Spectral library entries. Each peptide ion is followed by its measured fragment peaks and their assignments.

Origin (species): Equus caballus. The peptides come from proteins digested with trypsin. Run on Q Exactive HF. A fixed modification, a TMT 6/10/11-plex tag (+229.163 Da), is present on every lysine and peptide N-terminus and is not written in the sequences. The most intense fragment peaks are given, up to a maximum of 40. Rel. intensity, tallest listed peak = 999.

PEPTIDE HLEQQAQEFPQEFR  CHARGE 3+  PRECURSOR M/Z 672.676
110.072[440] immonium H
120.081[220] immonium F
175.119[434] y1
226.118[146] y3^2+
230.170[999] tag ion
240.098[162]
305.181[189] b3^2+
322.187[260] y2
355.161[137] int(PQE)
367.229[564] b1
369.210[380] b4^2+
370.661[154]
373.276[206]
376.275[284]
377.724[265]
401.271[456]
433.240[280] b5^2+
468.759[130] b6^2+
480.313[346] b2
505.318[241]
536.256[203]
557.589[124]
579.288[116] y4
593.280[143]
609.355[582] b3
650.916[411]
651.417[448]
659.314[116] y5-17
663.905[285]
676.343[605] y5
737.413[404] b4
771.883[112]
803.881[150]
823.409[357] y6
865.472[144] b5
943.565[407]
952.452[246] y7
1080.509[206] y8
1151.548[137] y9
1187.606[120]
Certainty: 99%